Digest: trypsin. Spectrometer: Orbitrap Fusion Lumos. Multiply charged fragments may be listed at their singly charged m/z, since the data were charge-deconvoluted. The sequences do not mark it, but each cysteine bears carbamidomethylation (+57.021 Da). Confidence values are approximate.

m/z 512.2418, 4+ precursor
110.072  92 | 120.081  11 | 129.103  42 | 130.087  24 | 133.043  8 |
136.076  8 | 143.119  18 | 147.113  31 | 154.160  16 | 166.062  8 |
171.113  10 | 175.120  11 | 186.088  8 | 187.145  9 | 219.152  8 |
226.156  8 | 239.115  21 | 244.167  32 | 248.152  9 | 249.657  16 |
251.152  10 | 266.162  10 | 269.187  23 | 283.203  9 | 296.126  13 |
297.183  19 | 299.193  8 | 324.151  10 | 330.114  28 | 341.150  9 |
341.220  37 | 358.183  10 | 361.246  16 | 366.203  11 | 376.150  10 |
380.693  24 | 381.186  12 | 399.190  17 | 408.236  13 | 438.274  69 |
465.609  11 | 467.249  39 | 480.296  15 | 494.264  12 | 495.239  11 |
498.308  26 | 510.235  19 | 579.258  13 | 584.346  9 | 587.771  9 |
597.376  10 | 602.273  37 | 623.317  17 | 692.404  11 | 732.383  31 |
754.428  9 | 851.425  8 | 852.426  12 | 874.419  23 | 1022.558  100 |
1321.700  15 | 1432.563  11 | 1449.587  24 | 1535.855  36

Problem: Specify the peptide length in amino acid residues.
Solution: 17 residues.

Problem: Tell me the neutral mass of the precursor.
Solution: Take the m/z, subtract 1.00728, multiply what remains by 4, and you get 2044.938 Da.

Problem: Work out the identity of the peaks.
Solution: 147.113 is y1+ | 361.246 is y3+ | 498.308 is y4+ | 249.657 is y4++ | 597.376 is y5+ | 299.193 is y5++ | 266.162 is b2+ | 510.235 is b4+ | 623.317 is b5+ | 380.693 is b6++ | 874.419 is b7+ | 587.771 is b10++ | 1449.587 is b12+ | 129.103 is y1-H2O+ | 130.087 is y1-NH3+ | 480.296 is y4-H2O+ | 248.152 is b2-H2O+ | 579.258 is b10-NH3++ | 1432.563 is b12-NH3+ | 110.072 is Imm-H | 133.043 is Imm-C(cam)

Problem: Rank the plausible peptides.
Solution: HKEDLHNANDCDVHTLK
Confidence: 99%

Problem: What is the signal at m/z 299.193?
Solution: The peak at m/z 299.193 is y5++: the last 5 residues (VHTLK), charge 2+.

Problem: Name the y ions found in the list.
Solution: y1, y3, y4 and y5.

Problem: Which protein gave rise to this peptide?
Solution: SRSF protein kinase 1 (Srpk1, O70551), residues 376 to 392.

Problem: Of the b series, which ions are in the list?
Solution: b2, b4, b5, b6, b7, b10 and b12.